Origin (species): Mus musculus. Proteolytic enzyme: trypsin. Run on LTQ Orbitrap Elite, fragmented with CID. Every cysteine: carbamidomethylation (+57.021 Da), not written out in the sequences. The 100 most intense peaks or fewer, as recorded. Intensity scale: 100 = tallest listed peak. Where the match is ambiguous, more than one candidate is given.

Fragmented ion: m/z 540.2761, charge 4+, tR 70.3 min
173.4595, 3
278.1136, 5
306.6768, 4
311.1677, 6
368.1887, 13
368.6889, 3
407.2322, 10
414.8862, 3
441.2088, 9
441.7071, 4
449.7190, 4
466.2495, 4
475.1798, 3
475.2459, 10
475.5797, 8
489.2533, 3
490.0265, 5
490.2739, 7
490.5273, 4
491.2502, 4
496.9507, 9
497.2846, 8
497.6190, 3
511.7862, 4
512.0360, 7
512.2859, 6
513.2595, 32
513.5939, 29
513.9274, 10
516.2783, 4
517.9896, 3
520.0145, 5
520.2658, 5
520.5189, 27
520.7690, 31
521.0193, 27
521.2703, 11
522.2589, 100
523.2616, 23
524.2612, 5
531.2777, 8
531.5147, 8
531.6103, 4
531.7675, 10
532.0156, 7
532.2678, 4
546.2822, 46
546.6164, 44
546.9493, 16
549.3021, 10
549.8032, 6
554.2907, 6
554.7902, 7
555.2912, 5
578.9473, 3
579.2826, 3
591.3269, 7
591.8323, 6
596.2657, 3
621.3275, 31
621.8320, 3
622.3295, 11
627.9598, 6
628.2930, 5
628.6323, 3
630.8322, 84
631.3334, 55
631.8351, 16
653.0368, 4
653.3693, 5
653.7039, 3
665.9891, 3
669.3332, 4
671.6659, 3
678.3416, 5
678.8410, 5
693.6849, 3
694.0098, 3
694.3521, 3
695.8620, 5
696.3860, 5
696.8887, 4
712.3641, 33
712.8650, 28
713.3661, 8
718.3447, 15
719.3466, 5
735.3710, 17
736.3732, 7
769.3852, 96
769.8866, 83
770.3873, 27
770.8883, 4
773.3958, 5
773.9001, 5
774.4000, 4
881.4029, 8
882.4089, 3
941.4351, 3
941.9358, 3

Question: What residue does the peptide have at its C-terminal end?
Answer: K, lysine.

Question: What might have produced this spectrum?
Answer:
1) KVSEQKPQATYYNVDM[Oxidation]LK (0.99)

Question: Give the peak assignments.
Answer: 407.23 y3 | 522.26 y4 | 621.33 y5 | 311.17 y5²⁺ | 735.37 y6 | 368.19 y6²⁺ | 449.72 y7²⁺ | 549.30 b10²⁺ | 630.83 b11²⁺ | 712.36 b12²⁺ | 475.25 b12³⁺ | 769.39 b13²⁺ | 513.26 b13³⁺ | 546.28 b14³⁺ | 718.34 y6-NH3 | 881.40 y7-NH3 | 441.21 y7-NH3²⁺ | 554.29 b5-H2O | 941.44 b16-NH3²⁺ | 278.11 internal-YN | 368.69 y6²⁺ isotope | 441.71 y7-NH3²⁺ isotope | 475.58 b12³⁺ isotope | 513.59 b13³⁺ isotope | 513.93 b13³⁺ 2nd isotope | 523.26 y4 isotope | 524.26 y4 2nd isotope | 546.62 b14³⁺ isotope | 546.95 b14³⁺ 2nd isotope | 549.80 b10²⁺ isotope | 622.33 y5 isotope | 631.33 b11²⁺ isotope | 631.84 b11²⁺ 2nd isotope | 712.87 b12²⁺ isotope | 713.37 b12²⁺ 2nd isotope | 719.35 y6-NH3 isotope | 736.37 y6 isotope | 769.89 b13²⁺ isotope | 770.39 b13²⁺ 2nd isotope | 770.89 b13²⁺ 3rd isotope | 882.41 y7-NH3 isotope | 941.94 b16-NH3²⁺ isotope